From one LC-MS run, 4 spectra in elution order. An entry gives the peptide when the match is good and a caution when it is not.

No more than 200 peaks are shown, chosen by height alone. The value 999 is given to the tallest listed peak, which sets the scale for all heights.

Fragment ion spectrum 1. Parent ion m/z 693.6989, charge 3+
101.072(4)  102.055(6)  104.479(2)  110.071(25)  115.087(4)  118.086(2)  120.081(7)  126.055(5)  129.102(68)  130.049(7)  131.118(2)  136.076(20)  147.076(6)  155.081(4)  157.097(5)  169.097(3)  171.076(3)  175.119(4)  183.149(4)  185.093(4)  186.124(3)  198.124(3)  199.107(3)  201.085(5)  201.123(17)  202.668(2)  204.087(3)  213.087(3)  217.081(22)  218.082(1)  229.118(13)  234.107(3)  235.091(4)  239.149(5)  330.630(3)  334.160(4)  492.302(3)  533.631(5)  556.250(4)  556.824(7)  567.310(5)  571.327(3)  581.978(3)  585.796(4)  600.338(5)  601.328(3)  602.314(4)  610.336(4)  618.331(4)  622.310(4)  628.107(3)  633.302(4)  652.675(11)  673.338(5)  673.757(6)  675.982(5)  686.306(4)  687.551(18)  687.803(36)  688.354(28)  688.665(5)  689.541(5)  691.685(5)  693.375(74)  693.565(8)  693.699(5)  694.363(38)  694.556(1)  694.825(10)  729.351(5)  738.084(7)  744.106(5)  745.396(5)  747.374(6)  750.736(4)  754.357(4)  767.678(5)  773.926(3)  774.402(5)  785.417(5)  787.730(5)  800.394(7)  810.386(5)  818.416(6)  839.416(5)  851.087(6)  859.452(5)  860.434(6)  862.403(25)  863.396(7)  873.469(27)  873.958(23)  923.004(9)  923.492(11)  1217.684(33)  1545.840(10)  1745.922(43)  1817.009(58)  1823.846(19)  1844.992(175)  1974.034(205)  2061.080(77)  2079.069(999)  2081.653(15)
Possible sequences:
1) VRAQYEDIARKSKAEVES, probability 90%
Peak assignments:
  235.09 y2
  334.16 y3
  1217.68 y11
  618.33 b5
  747.37 b6
  862.40 b7
  1545.84 b13
  1745.92 b15
  873.47 b15^2
  1844.99 b16
  923.00 b16^2
  1974.03 b17
  217.08 y2-18
  859.45 y8-18
  860.43 y8-17
  600.34 y11-18^2
  239.15 b2-17
  1817.01 a16
  693.70 precursor^3
  2079.07 precursor
  101.07 imm. Q
  102.06 imm. E
  136.08 imm. Y
  218.08 y2-18 M+1

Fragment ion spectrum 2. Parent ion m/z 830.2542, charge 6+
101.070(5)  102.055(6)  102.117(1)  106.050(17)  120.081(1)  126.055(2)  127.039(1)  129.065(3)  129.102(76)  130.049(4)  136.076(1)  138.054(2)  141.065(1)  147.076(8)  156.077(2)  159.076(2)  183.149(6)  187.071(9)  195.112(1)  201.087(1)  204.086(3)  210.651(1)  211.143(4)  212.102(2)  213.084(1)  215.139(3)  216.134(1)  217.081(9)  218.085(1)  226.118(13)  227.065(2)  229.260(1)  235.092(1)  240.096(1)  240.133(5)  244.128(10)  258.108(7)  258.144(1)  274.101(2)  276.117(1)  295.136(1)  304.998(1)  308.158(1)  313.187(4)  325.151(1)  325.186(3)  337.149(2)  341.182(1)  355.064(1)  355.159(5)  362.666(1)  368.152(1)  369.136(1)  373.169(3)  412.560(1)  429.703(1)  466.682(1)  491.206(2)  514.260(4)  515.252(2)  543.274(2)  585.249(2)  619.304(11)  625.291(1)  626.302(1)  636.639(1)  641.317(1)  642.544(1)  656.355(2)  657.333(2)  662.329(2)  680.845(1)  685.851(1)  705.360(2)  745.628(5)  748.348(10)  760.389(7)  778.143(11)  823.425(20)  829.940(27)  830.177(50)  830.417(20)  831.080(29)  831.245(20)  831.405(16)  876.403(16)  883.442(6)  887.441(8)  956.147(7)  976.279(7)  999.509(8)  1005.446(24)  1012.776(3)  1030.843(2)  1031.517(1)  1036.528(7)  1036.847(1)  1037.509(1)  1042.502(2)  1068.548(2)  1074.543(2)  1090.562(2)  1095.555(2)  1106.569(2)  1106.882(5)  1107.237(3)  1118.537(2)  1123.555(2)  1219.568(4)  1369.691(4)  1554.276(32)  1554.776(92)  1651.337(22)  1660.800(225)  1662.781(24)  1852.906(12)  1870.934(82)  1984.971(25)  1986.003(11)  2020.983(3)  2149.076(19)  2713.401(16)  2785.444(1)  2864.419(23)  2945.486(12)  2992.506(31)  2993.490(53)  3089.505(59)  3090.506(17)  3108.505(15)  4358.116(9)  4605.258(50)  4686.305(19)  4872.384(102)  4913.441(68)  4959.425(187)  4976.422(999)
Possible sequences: no reliable match

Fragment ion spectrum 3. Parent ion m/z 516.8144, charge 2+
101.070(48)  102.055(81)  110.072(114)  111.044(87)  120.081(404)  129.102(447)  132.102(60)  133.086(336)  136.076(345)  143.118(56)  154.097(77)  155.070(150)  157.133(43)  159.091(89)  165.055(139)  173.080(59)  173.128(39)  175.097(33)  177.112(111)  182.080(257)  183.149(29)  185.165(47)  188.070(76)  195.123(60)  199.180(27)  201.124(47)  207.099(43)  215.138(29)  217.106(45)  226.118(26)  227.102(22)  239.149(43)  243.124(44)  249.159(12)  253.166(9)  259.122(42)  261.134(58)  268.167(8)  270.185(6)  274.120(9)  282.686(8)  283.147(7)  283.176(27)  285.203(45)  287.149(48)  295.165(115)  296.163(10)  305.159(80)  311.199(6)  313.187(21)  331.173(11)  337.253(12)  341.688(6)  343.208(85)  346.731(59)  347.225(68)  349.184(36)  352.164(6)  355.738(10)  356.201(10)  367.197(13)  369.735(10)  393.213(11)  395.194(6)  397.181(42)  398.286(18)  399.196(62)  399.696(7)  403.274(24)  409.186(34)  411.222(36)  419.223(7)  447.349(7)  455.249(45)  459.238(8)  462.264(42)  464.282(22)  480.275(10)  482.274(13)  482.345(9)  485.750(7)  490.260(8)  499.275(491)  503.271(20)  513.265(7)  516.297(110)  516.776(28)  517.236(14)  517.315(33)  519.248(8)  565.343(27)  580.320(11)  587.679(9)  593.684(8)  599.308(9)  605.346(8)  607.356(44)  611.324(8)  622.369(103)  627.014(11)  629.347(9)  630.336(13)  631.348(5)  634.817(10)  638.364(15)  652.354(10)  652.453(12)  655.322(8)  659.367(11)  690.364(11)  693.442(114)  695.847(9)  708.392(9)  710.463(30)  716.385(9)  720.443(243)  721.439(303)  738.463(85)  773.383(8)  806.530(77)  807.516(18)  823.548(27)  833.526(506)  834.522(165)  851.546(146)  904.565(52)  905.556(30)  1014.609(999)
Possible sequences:
1) QALLRGVLY, probability 95%
Peak assignments:
  182.08 y1
  295.17 y2
  607.36 y5
  720.44 y6
  833.53 y7
  904.57 y8
  313.19 b3
  738.46 b7
  369.74 b7^2
  851.55 b8
  296.16 b3-17
  565.34 b5-17
  282.69 b5-18^2
  283.18 b5-17^2
  622.37 b6-17
  311.20 b6-18^2
  721.44 b7-17
  101.07 a1
  710.46 a7
  823.55 a8
  136.08 imm. Y
  834.52 y7 M+1

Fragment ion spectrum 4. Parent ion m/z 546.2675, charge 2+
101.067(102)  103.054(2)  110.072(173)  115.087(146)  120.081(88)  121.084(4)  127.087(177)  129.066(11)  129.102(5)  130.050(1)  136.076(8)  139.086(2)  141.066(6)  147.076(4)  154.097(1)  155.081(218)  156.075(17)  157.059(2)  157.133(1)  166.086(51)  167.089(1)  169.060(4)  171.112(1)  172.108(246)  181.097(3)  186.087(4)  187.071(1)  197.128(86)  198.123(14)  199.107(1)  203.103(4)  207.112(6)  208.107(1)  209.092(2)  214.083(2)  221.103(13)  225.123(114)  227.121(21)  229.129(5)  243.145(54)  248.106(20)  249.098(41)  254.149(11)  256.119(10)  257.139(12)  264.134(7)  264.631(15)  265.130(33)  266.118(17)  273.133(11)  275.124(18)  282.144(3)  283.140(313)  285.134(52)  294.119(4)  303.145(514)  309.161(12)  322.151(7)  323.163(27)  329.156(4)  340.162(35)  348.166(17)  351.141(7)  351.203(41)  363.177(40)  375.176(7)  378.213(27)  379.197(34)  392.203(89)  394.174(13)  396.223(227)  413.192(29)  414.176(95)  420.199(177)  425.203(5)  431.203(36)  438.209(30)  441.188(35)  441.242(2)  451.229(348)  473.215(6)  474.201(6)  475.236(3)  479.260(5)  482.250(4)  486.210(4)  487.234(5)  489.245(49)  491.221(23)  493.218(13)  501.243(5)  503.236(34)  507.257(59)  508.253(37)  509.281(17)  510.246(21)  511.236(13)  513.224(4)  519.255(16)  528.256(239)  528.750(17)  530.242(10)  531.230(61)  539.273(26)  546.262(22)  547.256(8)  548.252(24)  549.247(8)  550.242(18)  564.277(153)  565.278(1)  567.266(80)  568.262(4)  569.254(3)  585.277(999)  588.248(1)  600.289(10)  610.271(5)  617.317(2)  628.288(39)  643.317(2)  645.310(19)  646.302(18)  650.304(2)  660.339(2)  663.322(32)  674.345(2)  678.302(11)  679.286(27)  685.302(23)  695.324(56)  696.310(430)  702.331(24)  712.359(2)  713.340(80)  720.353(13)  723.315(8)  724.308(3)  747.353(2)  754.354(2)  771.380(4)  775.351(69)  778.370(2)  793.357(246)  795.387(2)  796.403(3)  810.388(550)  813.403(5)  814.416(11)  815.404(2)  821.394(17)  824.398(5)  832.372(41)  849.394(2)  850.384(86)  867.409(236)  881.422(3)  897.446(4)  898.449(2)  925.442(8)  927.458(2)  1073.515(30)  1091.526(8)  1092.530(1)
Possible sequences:
1) [Gln->pyro-Glu]-QLGPQGPQHF, probability 99%
Peak assignments:
  166.09 y1
  303.15 y2
  431.20 y3
  528.26 y4
  585.28 y5
  713.34 y6
  810.39 y7
  867.41 y8
  225.12 b2
  282.14 b3
  379.20 b4
  507.26 b5
  564.28 b6
  285.13 y2-18
  413.19 y3-18
  414.18 y3-17
  510.25 y4-18
  696.31 y6-17
  793.36 y7-17
  850.38 y8-17
  207.11 b2-18
  264.13 b3-18
  489.25 b5-18
  643.32 b7-18
  771.38 b8-18
  197.13 a2
  254.15 a3
  351.20 a4
  479.26 a5
  1091.53 precursor
  127.09 int(GP-28)
  155.08 int(GP)
  171.11 int(LG)
  186.09 int(QG)
  283.14 int(GPQ)
  340.16 int(GPQG)
  363.18 int(PQH)
  396.22 int(LGPQ)
  420.20 int(GPQH)
  508.25 int(PQGPQ)
  645.31 int(PQGPQH)
  110.07 imm. H
  120.08 imm. F
  121.08 imm. F M+1
  167.09 y1 M+1
  565.28 b6 M+1
  1092.53 precursor M+1

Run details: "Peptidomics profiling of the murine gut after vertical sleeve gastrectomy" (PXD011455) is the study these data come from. The sample analysed here came from Mus musculus. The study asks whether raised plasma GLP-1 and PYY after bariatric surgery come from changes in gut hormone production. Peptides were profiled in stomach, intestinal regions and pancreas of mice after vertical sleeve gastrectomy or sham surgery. Sample conditions: extract: 80% acetonitrile supernatant, HLB solid phase extraction, reduced and alkylated peptides. Note that the peptides were measured with no protease digestion. Acquisition instrument: Q Exactive.